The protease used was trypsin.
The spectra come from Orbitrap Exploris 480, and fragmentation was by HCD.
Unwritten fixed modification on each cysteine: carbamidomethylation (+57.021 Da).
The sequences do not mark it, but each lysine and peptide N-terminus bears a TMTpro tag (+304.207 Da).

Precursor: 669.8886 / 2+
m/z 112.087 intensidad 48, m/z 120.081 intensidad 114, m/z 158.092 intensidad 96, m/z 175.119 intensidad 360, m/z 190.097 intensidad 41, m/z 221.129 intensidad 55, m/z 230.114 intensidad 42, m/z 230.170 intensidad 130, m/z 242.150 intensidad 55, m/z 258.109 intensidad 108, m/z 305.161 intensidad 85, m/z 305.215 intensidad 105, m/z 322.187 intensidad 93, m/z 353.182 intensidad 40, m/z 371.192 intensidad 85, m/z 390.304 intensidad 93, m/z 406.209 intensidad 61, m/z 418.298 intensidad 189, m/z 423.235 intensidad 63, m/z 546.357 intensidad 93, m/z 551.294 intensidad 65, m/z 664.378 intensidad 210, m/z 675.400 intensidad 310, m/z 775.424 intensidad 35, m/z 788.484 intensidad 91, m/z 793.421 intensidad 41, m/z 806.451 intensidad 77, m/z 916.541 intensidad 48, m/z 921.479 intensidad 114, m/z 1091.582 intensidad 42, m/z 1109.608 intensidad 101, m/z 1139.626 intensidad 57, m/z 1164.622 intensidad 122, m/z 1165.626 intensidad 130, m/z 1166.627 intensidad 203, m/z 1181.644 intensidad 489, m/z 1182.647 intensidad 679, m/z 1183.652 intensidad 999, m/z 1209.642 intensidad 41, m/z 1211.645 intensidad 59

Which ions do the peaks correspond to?
y1+ +R (175.119), y2+ +F (322.187), y3+ +T (423.235), y4+ +Q (551.294), y5+ +I (664.378), y6+ +E (793.421), y7+ +Q (921.479), b1+ +I (418.298), b2+ +Q (546.357), b3+ +E (675.400), b4+ +I (788.484), b5+ +Q (916.541), y1-NH3+ (158.092), y2-NH3+ (305.161), y3-NH3+ (406.209), a1+ (390.304), internal QEI-H2O (353.182), internal QEI (371.192), imm. R-NH3 (112.087), imm. F (120.081), tag ion (305.215)

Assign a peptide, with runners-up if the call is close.
IQEIQTFR (prob. 0.99)

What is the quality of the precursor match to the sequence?
The expected m/z is 669.8887, making the error -0.1 ppm.

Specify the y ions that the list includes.
y1, y2, y3, y4, y5, y6 and y7.

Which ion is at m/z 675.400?
m/z 675.400 is identified as b3+, representing the first 3 residues (IQE), charge 1+.